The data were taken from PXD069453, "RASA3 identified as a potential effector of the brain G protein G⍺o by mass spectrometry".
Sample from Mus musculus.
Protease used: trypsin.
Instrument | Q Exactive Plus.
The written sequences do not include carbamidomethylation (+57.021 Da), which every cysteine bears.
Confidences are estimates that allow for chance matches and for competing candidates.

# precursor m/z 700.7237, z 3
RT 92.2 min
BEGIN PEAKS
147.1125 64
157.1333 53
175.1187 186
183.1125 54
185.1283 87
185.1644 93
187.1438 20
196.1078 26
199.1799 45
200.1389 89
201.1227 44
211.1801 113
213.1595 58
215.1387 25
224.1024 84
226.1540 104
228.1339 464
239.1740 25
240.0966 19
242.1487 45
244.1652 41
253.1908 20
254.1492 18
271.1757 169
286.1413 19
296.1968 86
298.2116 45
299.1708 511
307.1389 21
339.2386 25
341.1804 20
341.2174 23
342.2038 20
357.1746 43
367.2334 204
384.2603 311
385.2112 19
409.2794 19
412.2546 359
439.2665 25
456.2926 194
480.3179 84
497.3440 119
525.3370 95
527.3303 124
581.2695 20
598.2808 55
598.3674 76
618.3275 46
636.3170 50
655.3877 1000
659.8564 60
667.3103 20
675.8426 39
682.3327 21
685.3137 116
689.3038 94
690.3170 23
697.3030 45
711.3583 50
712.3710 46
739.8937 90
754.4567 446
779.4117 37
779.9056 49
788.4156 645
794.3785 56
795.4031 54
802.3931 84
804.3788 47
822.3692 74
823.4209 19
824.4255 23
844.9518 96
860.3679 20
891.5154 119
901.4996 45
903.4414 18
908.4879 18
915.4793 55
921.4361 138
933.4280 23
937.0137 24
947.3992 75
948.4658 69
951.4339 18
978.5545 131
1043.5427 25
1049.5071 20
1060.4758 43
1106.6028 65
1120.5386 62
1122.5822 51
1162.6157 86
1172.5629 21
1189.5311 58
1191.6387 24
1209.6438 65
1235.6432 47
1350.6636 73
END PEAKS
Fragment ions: 157.1333 is LA-28 internal | 175.1187 is y1 | 185.1283 is LA internal | 200.1389 is a3 | 226.1540 is PK internal | 228.1339 is b3 | 242.1487 is GLA internal | 271.1757 is y2-17 | 298.2116 is LAL internal | 299.1708 is b4 | 339.2386 is LPK internal | 341.1804 is PKD internal | 367.2334 is b8-17^2 | 384.2603 is a5 | 412.2546 is b5 | 439.2665 is y4-17 | 456.2926 is y4 | 497.3440 is a6 | 525.3370 is b6 | 527.3303 is y5 | 598.2808 is PKDEQ internal | 598.3674 is y6 | 618.3275 is y12^2 | 655.3877 is y7 | 675.8426 is y13^2 | 685.3137 is PKDEQS internal | 739.8937 is y14^2 | 754.4567 is y8 | 779.4117 is y15-18^2 | 779.9056 is y15-17^2 | 788.4156 is y15^2 | 844.9518 is y16^2 | 891.5154 is y9 | 901.4996 is y17^2 | 937.0137 is y18^2 | 978.5545 is y10 | 1106.6028 is y11 | 1191.6387 is b12-18 | 1209.6438 is b12 | 1235.6432 is y12 | 1350.6636 is y13
Peptide candidates: {"GGLALLPKDEQSHVGAAPALR": "high, 99%"}
PTMs: none; Calculated mass: 2099.1487 Da; Cleavages seen: 16 of 20; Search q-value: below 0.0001; Taxon: Mus musculus; Measured neutral mass: 2099.149 Da